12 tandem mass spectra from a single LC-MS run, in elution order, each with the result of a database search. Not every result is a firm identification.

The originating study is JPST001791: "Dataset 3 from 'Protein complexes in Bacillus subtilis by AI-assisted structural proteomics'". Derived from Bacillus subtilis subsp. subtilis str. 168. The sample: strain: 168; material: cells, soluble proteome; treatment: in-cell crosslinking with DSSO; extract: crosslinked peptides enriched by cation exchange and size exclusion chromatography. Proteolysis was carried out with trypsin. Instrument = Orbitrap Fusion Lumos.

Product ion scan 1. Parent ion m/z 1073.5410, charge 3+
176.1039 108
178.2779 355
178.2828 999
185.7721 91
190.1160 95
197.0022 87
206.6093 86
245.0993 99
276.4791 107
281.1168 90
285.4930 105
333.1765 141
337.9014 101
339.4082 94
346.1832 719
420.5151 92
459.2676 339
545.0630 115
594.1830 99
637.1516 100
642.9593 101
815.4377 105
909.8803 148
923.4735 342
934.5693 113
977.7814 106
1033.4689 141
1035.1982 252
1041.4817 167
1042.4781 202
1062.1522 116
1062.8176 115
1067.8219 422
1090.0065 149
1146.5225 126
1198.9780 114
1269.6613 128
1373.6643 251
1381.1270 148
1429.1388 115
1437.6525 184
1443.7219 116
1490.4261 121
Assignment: DGIPGRVATVEYDPNRSANIALINYADGEK (0.60); or anything else (0.40)
Labelled peaks:
176.1039 108 unassigned
178.2779 355 unassigned
178.2828 999 unassigned
185.7721 91 unassigned
190.1160 95 unassigned
197.0022 87 unassigned
206.6093 86 unassigned
245.0993 99 unassigned
276.4791 107 unassigned
281.1168 90 unassigned
285.4930 105 unassigned
333.1765 141 y3
337.9014 101 unassigned
339.4082 94 unassigned
346.1832 719 unassigned
420.5151 92 unassigned
459.2676 339 unassigned
545.0630 115 unassigned
594.1830 99 unassigned
637.1516 100 unassigned
642.9593 101 unassigned
815.4377 105 unassigned
909.8803 148 unassigned
923.4735 342 y17^2
934.5693 113 unassigned
977.7814 106 unassigned
1033.4689 141 unassigned
1035.1982 252 y29^3
1041.4817 167 unassigned
1042.4781 202 unassigned
1062.1522 116 unassigned
1062.8176 115 unassigned
1067.8219 422 unassigned
1090.0065 149 unassigned
1146.5225 126 unassigned
1198.9780 114 unassigned
1269.6613 128 unassigned
1373.6643 251 b13
1381.1270 148 unassigned
1429.1388 115 unassigned
1437.6525 184 unassigned
1443.7219 116 b27^2
1490.4261 121 unassigned

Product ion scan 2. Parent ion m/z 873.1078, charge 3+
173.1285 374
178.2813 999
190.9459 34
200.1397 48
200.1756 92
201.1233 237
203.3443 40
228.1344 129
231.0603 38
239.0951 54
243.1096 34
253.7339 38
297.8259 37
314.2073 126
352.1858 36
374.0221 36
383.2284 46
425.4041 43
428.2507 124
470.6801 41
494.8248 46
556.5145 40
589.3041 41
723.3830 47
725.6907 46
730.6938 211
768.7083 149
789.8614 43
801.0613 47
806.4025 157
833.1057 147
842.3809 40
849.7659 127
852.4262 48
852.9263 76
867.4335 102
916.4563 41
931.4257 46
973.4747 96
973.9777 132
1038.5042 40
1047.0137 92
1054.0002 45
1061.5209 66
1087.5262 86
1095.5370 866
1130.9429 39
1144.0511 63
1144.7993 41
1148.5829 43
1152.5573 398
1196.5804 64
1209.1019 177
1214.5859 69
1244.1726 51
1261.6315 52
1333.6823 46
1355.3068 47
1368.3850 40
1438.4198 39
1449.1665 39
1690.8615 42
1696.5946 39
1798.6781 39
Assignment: SIINPFNQEEIATVSEGGREDAIK (0.90)
Intensity explained: 54%
Bond coverage: 11 of 23
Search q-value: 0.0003
Labelled peaks:
173.1285 374 a2
178.2813 999 unassigned
190.9459 34 unassigned
200.1397 48 int IN-28
200.1756 92 unassigned
201.1233 237 b2
203.3443 40 unassigned
228.1344 129 int IN
231.0603 38 unassigned
239.0951 54 unassigned
243.1096 34 int NQ
253.7339 38 unassigned
297.8259 37 unassigned
314.2073 126 b3
352.1858 36 unassigned
374.0221 36 unassigned
383.2284 46 unassigned
425.4041 43 unassigned
428.2507 124 b4
470.6801 41 unassigned
494.8248 46 unassigned
556.5145 40 unassigned
589.3041 41 unassigned
723.3830 47 y14^2
725.6907 46 unassigned
730.6938 211 unassigned
768.7083 149 y21^3
789.8614 43 unassigned
801.0613 47 unassigned
806.4025 157 y22^3
833.1057 147 unassigned
842.3809 40 unassigned
849.7659 127 unassigned
852.4262 48 y16^2
852.9263 76 y16^2 13C
867.4335 102 parent-17^3
916.4563 41 y17^2
931.4257 46 unassigned
973.4747 96 y18^2
973.9777 132 y18^2 13C
1038.5042 40 y19-17^2
1047.0137 92 y19^2
1054.0002 45 unassigned
1061.5209 66 y10
1087.5262 86 unassigned
1095.5370 866 y20^2
1130.9429 39 unassigned
1144.0511 63 b21^2
1144.7993 41 unassigned
1148.5829 43 unassigned
1152.5573 398 y21^2
1196.5804 64 unassigned
1209.1019 177 y22^2
1214.5859 69 unassigned
1244.1726 51 unassigned
1261.6315 52 y12
1333.6823 46 unassigned
1355.3068 47 unassigned
1368.3850 40 unassigned
1438.4198 39 unassigned
1449.1665 39 unassigned
1690.8615 42 unassigned
1696.5946 39 unassigned
1798.6781 39 unassigned

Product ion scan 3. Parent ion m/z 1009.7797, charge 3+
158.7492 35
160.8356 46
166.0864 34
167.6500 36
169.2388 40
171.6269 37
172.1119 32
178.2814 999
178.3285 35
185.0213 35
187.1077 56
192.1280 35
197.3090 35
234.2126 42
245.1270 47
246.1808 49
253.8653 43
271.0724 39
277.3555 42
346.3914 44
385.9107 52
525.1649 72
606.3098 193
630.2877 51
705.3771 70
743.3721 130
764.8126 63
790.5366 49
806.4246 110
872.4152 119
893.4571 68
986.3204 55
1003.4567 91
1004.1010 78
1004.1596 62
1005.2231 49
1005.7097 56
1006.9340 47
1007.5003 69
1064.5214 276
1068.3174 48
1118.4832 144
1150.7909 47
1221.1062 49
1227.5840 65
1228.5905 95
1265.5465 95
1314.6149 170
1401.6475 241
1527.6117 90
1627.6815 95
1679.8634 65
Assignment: HIDTYLEMDFM(ox)DVSSYGNSTVSSGEVK (0.99)
Intensity explained: 49%
Bond coverage: 17 of 26
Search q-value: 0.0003
Labelled peaks:
158.7492 35 unassigned
160.8356 46 unassigned
166.0864 34 unassigned
167.6500 36 unassigned
169.2388 40 unassigned
171.6269 37 unassigned
172.1119 32 unassigned
178.2814 999 unassigned
178.3285 35 unassigned
185.0213 35 unassigned
187.1077 56 int VS
192.1280 35 unassigned
197.3090 35 unassigned
234.2126 42 unassigned
245.1270 47 unassigned
246.1808 49 y2
253.8653 43 unassigned
271.0724 39 unassigned
277.3555 42 unassigned
346.3914 44 unassigned
385.9107 52 unassigned
525.1649 72 int DFM(ox)D
606.3098 193 y6
630.2877 51 b5
705.3771 70 y7
743.3721 130 b6
764.8126 63 unassigned
790.5366 49 unassigned
806.4246 110 y8
872.4152 119 b7
893.4571 68 y9
986.3204 55 unassigned
1003.4567 91 b8
1004.1010 78 parent-17^3
1004.1596 62 unassigned
1005.2231 49 unassigned
1005.7097 56 unassigned
1006.9340 47 unassigned
1007.5003 69 y10
1064.5214 276 y11
1068.3174 48 unassigned
1118.4832 144 b9
1150.7909 47 unassigned
1221.1062 49 unassigned
1227.5840 65 y12
1228.5905 95 y12 13C
1265.5465 95 b10
1314.6149 170 y13
1401.6475 241 y14
1527.6117 90 b12
1627.6815 95 unassigned
1679.8634 65 unassigned

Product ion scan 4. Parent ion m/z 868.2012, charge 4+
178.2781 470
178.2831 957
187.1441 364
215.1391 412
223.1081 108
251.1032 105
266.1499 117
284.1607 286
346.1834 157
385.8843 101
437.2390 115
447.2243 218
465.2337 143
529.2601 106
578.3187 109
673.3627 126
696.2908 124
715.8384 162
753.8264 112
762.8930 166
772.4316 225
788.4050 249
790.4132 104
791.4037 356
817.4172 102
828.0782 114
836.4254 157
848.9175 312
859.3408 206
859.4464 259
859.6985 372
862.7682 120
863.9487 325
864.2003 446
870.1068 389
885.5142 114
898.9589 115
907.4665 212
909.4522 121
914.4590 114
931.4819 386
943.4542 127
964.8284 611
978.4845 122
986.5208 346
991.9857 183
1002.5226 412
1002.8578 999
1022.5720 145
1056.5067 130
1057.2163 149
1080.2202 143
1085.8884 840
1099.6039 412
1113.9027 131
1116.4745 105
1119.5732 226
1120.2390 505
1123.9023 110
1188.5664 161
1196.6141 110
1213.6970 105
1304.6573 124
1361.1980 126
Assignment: LTSYITALTGPKLEGEVDGPEEFHLVIVDNGR (0.90)
Intensity explained: 48%
Bond coverage: 14 of 31
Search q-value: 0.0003
Labelled peaks:
178.2781 470 unassigned
178.2831 957 unassigned
187.1441 364 a2
215.1391 412 b2
223.1081 108 unassigned
251.1032 105 unassigned
266.1499 117 unassigned
284.1607 286 b3-18
346.1834 157 y3
385.8843 101 unassigned
437.2390 115 a4
447.2243 218 b4-18
465.2337 143 b4
529.2601 106 unassigned
578.3187 109 b5
673.3627 126 y6
696.2908 124 unassigned
715.8384 162 unassigned
753.8264 112 unassigned
762.8930 166 y13^2
772.4316 225 y7
788.4050 249 unassigned
790.4132 104 unassigned
791.4037 356 y14^2
817.4172 102 unassigned
828.0782 114 unassigned
836.4254 157 unassigned
848.9175 312 y15^2
859.3408 206 unassigned
859.4464 259 unassigned
859.6985 372 unassigned
862.7682 120 unassigned
863.9487 325 parent-17^4
864.2003 446 parent-17^4 13C
870.1068 389 unassigned
885.5142 114 y8
898.9589 115 unassigned
907.4665 212 y25^3
909.4522 121 unassigned
914.4590 114 unassigned
931.4819 386 unassigned
943.4542 127 unassigned
964.8284 611 y27^3
978.4845 122 unassigned
986.5208 346 unassigned
991.9857 183 unassigned
1002.5226 412 y28^3
1002.8578 999 y28^3 13C
1022.5720 145 y9
1056.5067 130 unassigned
1057.2163 149 unassigned
1080.2202 143 b30^3
1085.8884 840 y30^3
1099.6039 412 unassigned
1113.9027 131 unassigned
1116.4745 105 unassigned
1119.5732 226 y31^3
1120.2390 505 unassigned
1123.9023 110 unassigned
1188.5664 161 unassigned
1196.6141 110 unassigned
1213.6970 105 unassigned
1304.6573 124 unassigned
1361.1980 126 unassigned

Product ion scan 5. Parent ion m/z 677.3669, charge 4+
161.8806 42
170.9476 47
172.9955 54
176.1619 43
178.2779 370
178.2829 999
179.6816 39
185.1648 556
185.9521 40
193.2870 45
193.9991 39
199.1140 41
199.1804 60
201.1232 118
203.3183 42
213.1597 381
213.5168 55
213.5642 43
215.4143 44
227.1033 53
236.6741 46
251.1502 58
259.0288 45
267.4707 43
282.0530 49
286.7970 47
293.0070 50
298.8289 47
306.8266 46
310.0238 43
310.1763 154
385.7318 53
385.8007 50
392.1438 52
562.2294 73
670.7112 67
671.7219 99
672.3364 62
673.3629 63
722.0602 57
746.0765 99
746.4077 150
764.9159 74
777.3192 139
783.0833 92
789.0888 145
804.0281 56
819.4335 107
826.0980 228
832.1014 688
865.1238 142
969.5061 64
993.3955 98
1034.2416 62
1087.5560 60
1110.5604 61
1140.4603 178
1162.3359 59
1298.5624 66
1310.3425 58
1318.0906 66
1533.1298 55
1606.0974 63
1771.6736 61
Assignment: LVEEGKLTAQEALTLIEKLDSDYK (0.90)
Intensity explained: 35%
Bond coverage: 8 of 23
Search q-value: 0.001
Labelled peaks:
161.8806 42 unassigned
170.9476 47 unassigned
172.9955 54 unassigned
176.1619 43 unassigned
178.2779 370 unassigned
178.2829 999 unassigned
179.6816 39 unassigned
185.1648 556 a2
185.9521 40 unassigned
193.2870 45 unassigned
193.9991 39 unassigned
199.1140 41 unassigned
199.1804 60 unassigned
201.1232 118 unassigned
203.3183 42 unassigned
213.1597 381 b2
213.5168 55 unassigned
213.5642 43 unassigned
215.4143 44 unassigned
227.1033 53 unassigned
236.6741 46 unassigned
251.1502 58 unassigned
259.0288 45 unassigned
267.4707 43 unassigned
282.0530 49 unassigned
286.7970 47 unassigned
293.0070 50 unassigned
298.8289 47 unassigned
306.8266 46 unassigned
310.0238 43 unassigned
310.1763 154 y2
385.7318 53 unassigned
385.8007 50 unassigned
392.1438 52 unassigned
562.2294 73 unassigned
670.7112 67 unassigned
671.7219 99 unassigned
672.3364 62 unassigned
673.3629 63 unassigned
722.0602 57 unassigned
746.0765 99 y20^3
746.4077 150 y20^3 13C
764.9159 74 unassigned
777.3192 139 unassigned
783.0833 92 unassigned
789.0888 145 y21^3
804.0281 56 unassigned
819.4335 107 y14^2
826.0980 228 unassigned
832.1014 688 y22^3
865.1238 142 y23^3
969.5061 64 y17^2
993.3955 98 unassigned
1034.2416 62 unassigned
1087.5560 60 unassigned
1110.5604 61 y9
1140.4603 178 unassigned
1162.3359 59 unassigned
1298.5624 66 unassigned
1310.3425 58 unassigned
1318.0906 66 unassigned
1533.1298 55 unassigned
1606.0974 63 unassigned
1771.6736 61 unassigned

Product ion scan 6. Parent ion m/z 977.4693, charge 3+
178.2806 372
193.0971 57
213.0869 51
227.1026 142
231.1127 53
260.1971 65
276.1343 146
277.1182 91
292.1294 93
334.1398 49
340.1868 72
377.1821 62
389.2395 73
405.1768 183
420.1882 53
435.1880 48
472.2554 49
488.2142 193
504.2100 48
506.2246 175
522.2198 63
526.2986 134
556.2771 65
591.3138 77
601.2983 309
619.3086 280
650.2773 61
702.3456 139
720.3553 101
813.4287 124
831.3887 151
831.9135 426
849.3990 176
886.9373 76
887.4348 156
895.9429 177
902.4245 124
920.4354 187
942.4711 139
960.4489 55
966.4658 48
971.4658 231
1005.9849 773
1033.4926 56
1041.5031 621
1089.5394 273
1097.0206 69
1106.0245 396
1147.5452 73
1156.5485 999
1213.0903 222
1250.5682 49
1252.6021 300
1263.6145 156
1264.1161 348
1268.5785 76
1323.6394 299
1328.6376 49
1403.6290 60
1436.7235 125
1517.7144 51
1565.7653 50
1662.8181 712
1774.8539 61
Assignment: AGFETLTEAGYQPELAYFEC[+71.0371]LHELK (0.90)
Labelled peaks:
178.2806 372 unassigned
193.0971 57 unassigned
213.0869 51 unassigned
227.1026 142 int PE
231.1127 53 unassigned
260.1971 65 y2
276.1343 146 b3
277.1182 91 int FE
292.1294 93 int YQ
334.1398 49 int GFE
340.1868 72 int PEL
377.1821 62 a4
389.2395 73 y3
405.1768 183 b4
420.1882 53 int AGYQ
435.1880 48 int GFET
472.2554 49 unassigned
488.2142 193 b5-18
504.2100 48 unassigned
506.2246 175 b5
522.2198 63 unassigned
526.2986 134 y4
556.2771 65 unassigned
591.3138 77 a6
601.2983 309 b6-18
619.3086 280 b6
650.2773 61 unassigned
702.3456 139 b7-18
720.3553 101 b7
813.4287 124 y6
831.3887 151 b8-18
831.9135 426 y13^2
849.3990 176 b8
886.9373 76 y14-18^2
887.4348 156 y14-17^2
895.9429 177 y14^2
902.4245 124 b9-18
920.4354 187 b9
942.4711 139 y7
960.4489 55 unassigned
966.4658 48 unassigned
971.4658 231 parent-18^3
1005.9849 773 y16^2
1033.4926 56 unassigned
1041.5031 621 y17^2
1089.5394 273 y8
1097.0206 69 y18-18^2
1106.0245 396 y18^2
1147.5452 73 y19-18^2
1156.5485 999 y19^2
1213.0903 222 y20^2
1250.5682 49 b12-18
1252.6021 300 y9
1263.6145 156 y21^2
1264.1161 348 y21^2 13C
1268.5785 76 b12
1323.6394 299 y10
1328.6376 49 unassigned
1403.6290 60 unassigned
1436.7235 125 y11
1517.7144 51 unassigned
1565.7653 50 y12
1662.8181 712 y13
1774.8539 61 unassigned

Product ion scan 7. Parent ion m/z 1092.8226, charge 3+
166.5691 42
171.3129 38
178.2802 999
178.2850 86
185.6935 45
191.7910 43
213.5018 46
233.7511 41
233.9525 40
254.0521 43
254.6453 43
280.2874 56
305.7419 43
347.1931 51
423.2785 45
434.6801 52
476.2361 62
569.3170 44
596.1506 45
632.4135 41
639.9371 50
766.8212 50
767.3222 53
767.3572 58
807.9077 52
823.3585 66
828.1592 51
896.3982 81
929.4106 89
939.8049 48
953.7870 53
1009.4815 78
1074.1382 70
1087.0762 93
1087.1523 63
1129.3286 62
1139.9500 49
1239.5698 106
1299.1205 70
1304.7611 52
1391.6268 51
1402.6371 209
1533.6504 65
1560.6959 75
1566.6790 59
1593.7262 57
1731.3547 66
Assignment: SYGEEDPKYNWYLASAYTELEQYEEAK (0.90)
Intensity explained: 28%
Bond coverage: 10 of 26
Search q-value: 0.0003
Labelled peaks:
166.5691 42 unassigned
171.3129 38 unassigned
178.2802 999 unassigned
178.2850 86 unassigned
185.6935 45 unassigned
191.7910 43 unassigned
213.5018 46 unassigned
233.7511 41 unassigned
233.9525 40 unassigned
254.0521 43 unassigned
254.6453 43 unassigned
280.2874 56 unassigned
305.7419 43 unassigned
347.1931 51 y3
423.2785 45 unassigned
434.6801 52 unassigned
476.2361 62 y4
569.3170 44 unassigned
596.1506 45 unassigned
632.4135 41 unassigned
639.9371 50 unassigned
766.8212 50 b12^2
767.3222 53 b12^2 13C
767.3572 58 y6
807.9077 52 unassigned
823.3585 66 b13^2
828.1592 51 unassigned
896.3982 81 y7
929.4106 89 b16-17^2
939.8049 48 unassigned
953.7870 53 unassigned
1009.4815 78 y8
1074.1382 70 unassigned
1087.0762 93 unassigned
1087.1523 63 parent-17^3
1129.3286 62 unassigned
1139.9500 49 unassigned
1239.5698 106 y10
1299.1205 70 unassigned
1304.7611 52 unassigned
1391.6268 51 unassigned
1402.6371 209 y11
1533.6504 65 unassigned
1560.6959 75 y13
1566.6790 59 unassigned
1593.7262 57 unassigned
1731.3547 66 unassigned

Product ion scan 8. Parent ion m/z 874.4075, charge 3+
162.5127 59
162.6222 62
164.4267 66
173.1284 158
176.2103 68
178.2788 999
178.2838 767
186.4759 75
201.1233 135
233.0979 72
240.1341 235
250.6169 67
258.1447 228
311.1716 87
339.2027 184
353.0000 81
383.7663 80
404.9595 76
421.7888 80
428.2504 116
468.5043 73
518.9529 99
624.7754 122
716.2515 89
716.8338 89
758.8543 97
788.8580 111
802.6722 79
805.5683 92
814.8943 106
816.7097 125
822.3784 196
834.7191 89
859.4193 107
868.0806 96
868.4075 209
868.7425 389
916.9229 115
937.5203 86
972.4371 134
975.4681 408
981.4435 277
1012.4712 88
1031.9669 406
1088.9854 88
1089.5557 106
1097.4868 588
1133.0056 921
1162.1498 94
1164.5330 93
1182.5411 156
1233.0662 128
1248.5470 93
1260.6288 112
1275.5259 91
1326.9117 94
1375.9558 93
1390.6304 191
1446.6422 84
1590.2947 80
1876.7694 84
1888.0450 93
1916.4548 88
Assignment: GVTVAMTEEEAIAC[+71.0371]LHDFLEDEK (0.90)
Labelled peaks:
162.5127 59 unassigned
162.6222 62 unassigned
164.4267 66 unassigned
173.1284 158 int VT-28
176.2103 68 unassigned
178.2788 999 unassigned
178.2838 767 unassigned
186.4759 75 unassigned
201.1233 135 int VT
233.0979 72 unassigned
240.1341 235 b3-18
250.6169 67 unassigned
258.1447 228 b3
311.1716 87 unassigned
339.2027 184 b4-18
353.0000 81 unassigned
383.7663 80 unassigned
404.9595 76 unassigned
421.7888 80 unassigned
428.2504 116 b5
468.5043 73 unassigned
518.9529 99 unassigned
624.7754 122 unassigned
716.2515 89 unassigned
716.8338 89 unassigned
758.8543 97 unassigned
788.8580 111 unassigned
802.6722 79 unassigned
805.5683 92 unassigned
814.8943 106 unassigned
816.7097 125 unassigned
822.3784 196 y21^3
834.7191 89 unassigned
859.4193 107 unassigned
868.0806 96 unassigned
868.4075 209 parent-18^3
868.7425 389 parent-18^3 13C
916.9229 115 y15^2
937.5203 86 unassigned
972.4371 134 y16-18^2
975.4681 408 unassigned
981.4435 277 y16^2
1012.4712 88 unassigned
1031.9669 406 y17^2
1088.9854 88 unassigned
1089.5557 106 unassigned
1097.4868 588 y18^2
1133.0056 921 y19^2
1162.1498 94 unassigned
1164.5330 93 b21-18^2
1182.5411 156 y20^2
1233.0662 128 y21^2
1248.5470 93 unassigned
1260.6288 112 unassigned
1275.5259 91 unassigned
1326.9117 94 unassigned
1375.9558 93 unassigned
1390.6304 191 y11
1446.6422 84 unassigned
1590.2947 80 unassigned
1876.7694 84 unassigned
1888.0450 93 unassigned
1916.4548 88 unassigned

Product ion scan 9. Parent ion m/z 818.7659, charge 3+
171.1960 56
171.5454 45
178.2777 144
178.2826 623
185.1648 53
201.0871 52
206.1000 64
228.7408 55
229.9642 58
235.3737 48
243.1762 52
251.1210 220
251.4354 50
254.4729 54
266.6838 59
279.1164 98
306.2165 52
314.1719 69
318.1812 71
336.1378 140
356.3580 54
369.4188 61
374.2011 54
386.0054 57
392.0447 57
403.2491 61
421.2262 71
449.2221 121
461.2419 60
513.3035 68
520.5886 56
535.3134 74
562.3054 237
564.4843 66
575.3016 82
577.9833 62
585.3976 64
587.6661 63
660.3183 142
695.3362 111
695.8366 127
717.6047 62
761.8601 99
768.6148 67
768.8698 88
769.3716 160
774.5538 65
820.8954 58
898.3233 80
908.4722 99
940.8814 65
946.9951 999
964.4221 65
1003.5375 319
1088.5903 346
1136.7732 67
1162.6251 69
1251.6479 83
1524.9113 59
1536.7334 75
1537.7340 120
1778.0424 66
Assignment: MFGLLPSSLKEEITSFVLEDAK (0.90)
Intensity explained: 43%
Bond coverage: 7 of 21
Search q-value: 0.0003
Labelled peaks:
171.1960 56 unassigned
171.5454 45 unassigned
178.2777 144 unassigned
178.2826 623 unassigned
185.1648 53 unassigned
201.0871 52 unassigned
206.1000 64 unassigned
228.7408 55 unassigned
229.9642 58 unassigned
235.3737 48 unassigned
243.1762 52 unassigned
251.1210 220 a2
251.4354 50 unassigned
254.4729 54 unassigned
266.6838 59 unassigned
279.1164 98 b2
306.2165 52 unassigned
314.1719 69 unassigned
318.1812 71 int FGL
336.1378 140 b3
356.3580 54 unassigned
369.4188 61 unassigned
374.2011 54 unassigned
386.0054 57 unassigned
392.0447 57 unassigned
403.2491 61 unassigned
421.2262 71 a4
449.2221 121 b4
461.2419 60 unassigned
513.3035 68 int PSSLK
520.5886 56 unassigned
535.3134 74 unassigned
562.3054 237 b5
564.4843 66 unassigned
575.3016 82 y5
577.9833 62 unassigned
585.3976 64 unassigned
587.6661 63 unassigned
660.3183 142 unassigned
695.3362 111 unassigned
695.8366 127 unassigned
717.6047 62 unassigned
761.8601 99 unassigned
768.6148 67 unassigned
768.8698 88 unassigned
769.3716 160 unassigned
774.5538 65 unassigned
820.8954 58 unassigned
898.3233 80 unassigned
908.4722 99 y8
940.8814 65 unassigned
946.9951 999 y17^2
964.4221 65 unassigned
1003.5375 319 y18^2
1088.5903 346 y20^2
1136.7732 67 unassigned
1162.6251 69 unassigned
1251.6479 83 y11
1524.9113 59 unassigned
1536.7334 75 unassigned
1537.7340 120 unassigned
1778.0424 66 unassigned

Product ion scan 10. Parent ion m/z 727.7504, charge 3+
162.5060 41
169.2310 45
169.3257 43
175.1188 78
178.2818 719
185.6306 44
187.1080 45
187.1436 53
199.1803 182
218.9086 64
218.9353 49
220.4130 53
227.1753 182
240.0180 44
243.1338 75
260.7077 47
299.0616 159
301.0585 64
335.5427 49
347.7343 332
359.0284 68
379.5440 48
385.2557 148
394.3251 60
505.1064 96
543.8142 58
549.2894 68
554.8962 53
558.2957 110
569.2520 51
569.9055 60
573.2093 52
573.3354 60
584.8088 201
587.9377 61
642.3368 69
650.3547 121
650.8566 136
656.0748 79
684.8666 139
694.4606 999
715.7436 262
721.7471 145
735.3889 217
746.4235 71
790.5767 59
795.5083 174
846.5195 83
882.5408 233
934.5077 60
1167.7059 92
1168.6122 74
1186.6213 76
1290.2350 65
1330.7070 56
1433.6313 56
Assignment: LLEDSLTEITALSTPIVPIR (0.90)
Intensity explained: 40%
Bond coverage: 8 of 19
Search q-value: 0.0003
Labelled peaks:
162.5060 41 unassigned
169.2310 45 unassigned
169.3257 43 unassigned
175.1188 78 y1
178.2818 719 unassigned
185.6306 44 unassigned
187.1080 45 unassigned
187.1436 53 unassigned
199.1803 182 a2
218.9086 64 unassigned
218.9353 49 unassigned
220.4130 53 unassigned
227.1753 182 b2
240.0180 44 unassigned
243.1338 75 unassigned
260.7077 47 unassigned
299.0616 159 unassigned
301.0585 64 unassigned
335.5427 49 unassigned
347.7343 332 y6^2
359.0284 68 unassigned
379.5440 48 unassigned
385.2557 148 y3
394.3251 60 unassigned
505.1064 96 unassigned
543.8142 58 unassigned
549.2894 68 unassigned
554.8962 53 unassigned
558.2957 110 unassigned
569.2520 51 unassigned
569.9055 60 unassigned
573.2093 52 unassigned
573.3354 60 unassigned
584.8088 201 unassigned
587.9377 61 unassigned
642.3368 69 unassigned
650.3547 121 unassigned
650.8566 136 unassigned
656.0748 79 unassigned
684.8666 139 unassigned
694.4606 999 y6
715.7436 262 unassigned
721.7471 145 parent-18^3
735.3889 217 unassigned
746.4235 71 unassigned
790.5767 59 unassigned
795.5083 174 y7
846.5195 83 unassigned
882.5408 233 y8
934.5077 60 unassigned
1167.7059 92 y11
1168.6122 74 b11-18
1186.6213 76 b11
1290.2350 65 unassigned
1330.7070 56 unassigned
1433.6313 56 unassigned

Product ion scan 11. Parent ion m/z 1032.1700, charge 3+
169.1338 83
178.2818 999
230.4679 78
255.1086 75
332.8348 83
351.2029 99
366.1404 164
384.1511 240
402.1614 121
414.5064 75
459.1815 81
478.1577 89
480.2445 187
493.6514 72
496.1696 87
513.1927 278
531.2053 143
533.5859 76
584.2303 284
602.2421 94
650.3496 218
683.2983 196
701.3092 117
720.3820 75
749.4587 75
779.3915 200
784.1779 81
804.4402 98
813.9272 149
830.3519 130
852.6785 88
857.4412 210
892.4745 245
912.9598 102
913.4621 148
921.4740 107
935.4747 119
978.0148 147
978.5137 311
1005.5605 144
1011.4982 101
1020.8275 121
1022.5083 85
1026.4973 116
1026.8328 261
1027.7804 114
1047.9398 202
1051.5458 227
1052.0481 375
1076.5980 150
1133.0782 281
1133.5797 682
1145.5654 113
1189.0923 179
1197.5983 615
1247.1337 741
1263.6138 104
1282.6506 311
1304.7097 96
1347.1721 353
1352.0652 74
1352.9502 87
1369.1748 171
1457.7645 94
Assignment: EGSQEAVEYFIQSGHQDIAIIEGIEGFK (0.99)
Intensity explained: 69%
Bond coverage: 18 of 27
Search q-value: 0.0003
Labelled peaks:
169.1338 83 unassigned
178.2818 999 unassigned
230.4679 78 unassigned
255.1086 75 unassigned
332.8348 83 unassigned
351.2029 99 y3
366.1404 164 unassigned
384.1511 240 b4-18
402.1614 121 b4
414.5064 75 unassigned
459.1815 81 unassigned
478.1577 89 unassigned
480.2445 187 y4
493.6514 72 unassigned
496.1696 87 unassigned
513.1927 278 b5-18
531.2053 143 b5
533.5859 76 unassigned
584.2303 284 b6-18
602.2421 94 b6
650.3496 218 y6
683.2983 196 b7-18
701.3092 117 b7
720.3820 75 unassigned
749.4587 75 unassigned
779.3915 200 y7
784.1779 81 unassigned
804.4402 98 unassigned
813.9272 149 y15^2
830.3519 130 b8
852.6785 88 unassigned
857.4412 210 y16^2
892.4745 245 y8
912.9598 102 y17-17^2
913.4621 148 y17-17^2 13C
921.4740 107 y17^2
935.4747 119 unassigned
978.0148 147 y18^2
978.5137 311 y18^2 13C
1005.5605 144 y9
1011.4982 101 unassigned
1020.8275 121 unassigned
1022.5083 85 unassigned
1026.4973 116 parent-17^3
1026.8328 261 parent-17^3 13C
1027.7804 114 unassigned
1047.9398 202 unassigned
1051.5458 227 y19^2
1052.0481 375 y19^2 13C
1076.5980 150 y10
1133.0782 281 y20^2
1133.5797 682 y20^2 13C
1145.5654 113 unassigned
1189.0923 179 y21-17^2
1197.5983 615 y21^2
1247.1337 741 y22^2
1263.6138 104 unassigned
1282.6506 311 y23^2
1304.7097 96 y12
1347.1721 353 y24^2
1352.0652 74 unassigned
1352.9502 87 unassigned
1369.1748 171 unassigned
1457.7645 94 unassigned

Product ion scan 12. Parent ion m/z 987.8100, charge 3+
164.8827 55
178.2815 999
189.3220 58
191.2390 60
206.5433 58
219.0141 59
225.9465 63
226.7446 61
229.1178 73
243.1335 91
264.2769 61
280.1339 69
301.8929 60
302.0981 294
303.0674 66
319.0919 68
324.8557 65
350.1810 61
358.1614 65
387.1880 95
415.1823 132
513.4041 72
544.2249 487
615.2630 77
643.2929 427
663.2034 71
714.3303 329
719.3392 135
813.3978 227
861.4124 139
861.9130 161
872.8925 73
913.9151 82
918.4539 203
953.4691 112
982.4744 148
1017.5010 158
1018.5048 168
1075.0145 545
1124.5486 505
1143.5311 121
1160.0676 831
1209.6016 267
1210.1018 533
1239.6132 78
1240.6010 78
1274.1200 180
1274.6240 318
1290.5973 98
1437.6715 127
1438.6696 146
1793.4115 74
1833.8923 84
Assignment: DADLEVAVDQALNAVFFHAGQVC[+71.0371]SAGSR (0.90)
Labelled peaks:
164.8827 55 unassigned
178.2815 999 unassigned
189.3220 58 unassigned
191.2390 60 unassigned
206.5433 58 unassigned
219.0141 59 unassigned
225.9465 63 unassigned
226.7446 61 unassigned
229.1178 73 int DL
243.1335 91 int LE
264.2769 61 unassigned
280.1339 69 unassigned
301.8929 60 unassigned
302.0981 294 b3
303.0674 66 unassigned
319.0919 68 unassigned
324.8557 65 unassigned
350.1810 61 unassigned
358.1614 65 int DLE
387.1880 95 a4
415.1823 132 b4
513.4041 72 unassigned
544.2249 487 b5
615.2630 77 unassigned
643.2929 427 b6
663.2034 71 unassigned
714.3303 329 b7
719.3392 135 y13^2
813.3978 227 b8
861.4124 139 y16^2
861.9130 161 y16^2 13C
872.8925 73 unassigned
913.9151 82 unassigned
918.4539 203 unassigned
953.4691 112 y18^2
982.4744 148 unassigned
1017.5010 158 y19^2
1018.5048 168 unassigned
1075.0145 545 y20^2
1124.5486 505 y21^2
1143.5311 121 y11
1160.0676 831 y22^2
1209.6016 267 y23^2
1210.1018 533 y23^2 13C
1239.6132 78 unassigned
1240.6010 78 b12
1274.1200 180 y24^2
1274.6240 318 y24^2 13C
1290.5973 98 y12
1437.6715 127 y13
1438.6696 146 y13 13C
1793.4115 74 unassigned
1833.8923 84 unassigned